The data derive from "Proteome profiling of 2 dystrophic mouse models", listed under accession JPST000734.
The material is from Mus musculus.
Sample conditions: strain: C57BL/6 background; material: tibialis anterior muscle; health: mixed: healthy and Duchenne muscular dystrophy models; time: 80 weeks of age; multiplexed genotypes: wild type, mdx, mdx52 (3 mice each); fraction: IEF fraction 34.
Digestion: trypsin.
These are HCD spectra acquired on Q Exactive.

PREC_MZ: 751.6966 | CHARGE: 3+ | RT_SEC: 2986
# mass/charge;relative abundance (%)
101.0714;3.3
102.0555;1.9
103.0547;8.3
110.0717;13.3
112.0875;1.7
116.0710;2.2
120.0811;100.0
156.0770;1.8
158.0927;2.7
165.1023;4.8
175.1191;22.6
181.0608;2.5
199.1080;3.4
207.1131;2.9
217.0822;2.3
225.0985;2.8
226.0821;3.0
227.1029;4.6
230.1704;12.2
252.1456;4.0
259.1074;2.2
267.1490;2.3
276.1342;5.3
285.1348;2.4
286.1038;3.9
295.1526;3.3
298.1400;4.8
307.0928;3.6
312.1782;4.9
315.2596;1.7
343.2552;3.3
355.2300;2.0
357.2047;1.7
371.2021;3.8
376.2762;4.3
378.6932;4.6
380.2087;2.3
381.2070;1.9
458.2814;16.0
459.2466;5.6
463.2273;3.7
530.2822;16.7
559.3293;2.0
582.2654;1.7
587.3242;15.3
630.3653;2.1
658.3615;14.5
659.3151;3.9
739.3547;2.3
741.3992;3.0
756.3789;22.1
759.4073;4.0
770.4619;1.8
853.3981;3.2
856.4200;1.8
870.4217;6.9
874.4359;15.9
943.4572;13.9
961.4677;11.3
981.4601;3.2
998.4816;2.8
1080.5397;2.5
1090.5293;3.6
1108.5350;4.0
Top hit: (tmt)-LDEATDSFFQNPEAFHR - 99%
Modified residues: a TMT 6/10/11-plex tag on the N-terminus; Theoretical neutral mass: 2252.0701 Da; Error: -0.9 ppm; Cleavages seen: 15 of 16; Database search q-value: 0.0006; Taxon: Mus musculus; Residues whose order the peaks leave open: P12-E13
Interpreted peaks: [(101.0714, "Imm-Q"), (102.0555, "Imm-E"), (110.0717, "Imm-H"), (112.0875, "Imm-R-NH3"), (120.0811, "Imm-F"), (158.0927, "y1-NH3"), (175.1191, "y1"), (199.1080, "internal-PE-CO"), (217.0822, "internal-TD"), (227.1029, "internal-PE"), (230.1704, "tag ion"), (276.1342, "internal-FQ"), (285.1348, "internal-FH"), (295.1526, "y2-NH3"), (298.1400, "internal-PEA"), (312.1782, "y2"), (315.2596, "a1"), (343.2552, "b1"), (378.6932, "y6++"), (458.2814, "b2"), (459.2466, "y3"), (530.2822, "y4"), (559.3293, "a3"), (582.2654, "internal-PEAFH"), (587.3242, "b3"), (630.3653, "a4"), (658.3615, "b4"), (739.3547, "y6-NH3"), (741.3992, "b5-H2O"), (756.3789, "y6"), (759.4073, "b5"), (853.3981, "y7-NH3"), (856.4200, "b6-H2O"), (870.4217, "y7"), (874.4359, "b6"), (943.4572, "b7-H2O"), (961.4677, "b7"), (981.4601, "y8-NH3"), (998.4816, "y8"), (1080.5397, "a8"), (1090.5293, "b8-H2O"), (1108.5350, "b8")]